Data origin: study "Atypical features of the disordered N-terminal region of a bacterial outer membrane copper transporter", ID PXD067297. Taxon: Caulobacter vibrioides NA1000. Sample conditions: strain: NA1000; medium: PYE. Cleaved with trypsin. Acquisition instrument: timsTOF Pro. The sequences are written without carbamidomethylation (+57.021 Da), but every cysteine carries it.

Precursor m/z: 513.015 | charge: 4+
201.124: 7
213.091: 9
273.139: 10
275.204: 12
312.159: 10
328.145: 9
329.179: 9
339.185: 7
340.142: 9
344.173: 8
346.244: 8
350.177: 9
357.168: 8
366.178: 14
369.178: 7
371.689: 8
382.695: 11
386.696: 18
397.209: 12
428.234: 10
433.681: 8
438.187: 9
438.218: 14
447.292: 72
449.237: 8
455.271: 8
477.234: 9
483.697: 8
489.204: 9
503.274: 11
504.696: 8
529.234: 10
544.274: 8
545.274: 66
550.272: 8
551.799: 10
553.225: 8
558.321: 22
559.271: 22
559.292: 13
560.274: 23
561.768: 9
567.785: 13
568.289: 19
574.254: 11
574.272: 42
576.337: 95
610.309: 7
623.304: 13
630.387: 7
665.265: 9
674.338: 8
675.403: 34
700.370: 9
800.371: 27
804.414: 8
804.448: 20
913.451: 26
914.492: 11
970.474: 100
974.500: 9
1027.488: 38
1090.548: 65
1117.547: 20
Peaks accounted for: 275.204: y2, 346.244: y3, 447.292: y4, 576.337: y5, 675.403: y6, 804.448: y7, 366.178: b3, 574.272: b5, 800.371: b7, 913.451: b8, 970.474: b9, 1117.547: b10, 559.271: b10^2, 623.304: b11^2, 558.321: y5-H2O, 914.492: y8-H2O, 550.272: b10-H2O^2, 201.124: a2, 397.209: int. PELG, 544.274: int. PELGF
Leading candidate: DIHAHPELGFQEVETAKK - 0.99
Modified residues: none
Formula: C91H141N25O29
Calculated mass: 2048.0327 Da
Matched intensity: 50%
Bond coverage: 12 of 17
Protein match: N-acyl-L-amino acid amidohydrolase (CCNA_02900, A0A0H3CBR1)
Residues: 49-66